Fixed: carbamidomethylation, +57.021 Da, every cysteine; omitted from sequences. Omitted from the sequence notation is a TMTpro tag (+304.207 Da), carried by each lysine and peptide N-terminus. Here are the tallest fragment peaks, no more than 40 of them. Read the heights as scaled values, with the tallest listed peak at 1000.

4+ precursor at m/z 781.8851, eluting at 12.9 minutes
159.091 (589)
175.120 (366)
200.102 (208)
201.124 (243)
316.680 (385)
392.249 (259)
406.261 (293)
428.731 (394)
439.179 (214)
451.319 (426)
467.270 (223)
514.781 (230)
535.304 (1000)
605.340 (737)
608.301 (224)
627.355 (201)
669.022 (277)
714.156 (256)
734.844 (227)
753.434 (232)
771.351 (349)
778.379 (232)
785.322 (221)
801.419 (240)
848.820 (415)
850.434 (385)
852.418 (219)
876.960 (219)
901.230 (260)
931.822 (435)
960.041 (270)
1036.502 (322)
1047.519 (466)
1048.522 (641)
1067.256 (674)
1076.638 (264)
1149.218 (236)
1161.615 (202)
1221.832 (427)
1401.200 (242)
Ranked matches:
1. TEPM(ox)AWNETADLGLDIGAQGEPLGYR (highly likely, 90%)
Mods: oxidation on M4; Formula: C130[13C]7H211N33[15N]2O46S; Calculated mass: 3123.5144 Da; Precursor error: -1.0 ppm; Share of listed intensity explained: 30%; Bond coverage: 7 of 25; Neutral mass: 3123.511 Da
Peak annotations: 535.304 b2, 605.340 y5, 159.091 immonium W, 1047.519 y10, 850.434 b5, 175.120 y1, 1036.502 b6, 406.261 b1

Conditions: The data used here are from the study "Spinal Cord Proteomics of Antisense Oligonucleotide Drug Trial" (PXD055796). This sample is of Homo sapiens origin. The sample was digested using trypsin. MS2 spectra: HCD, acquired on Orbitrap Astral.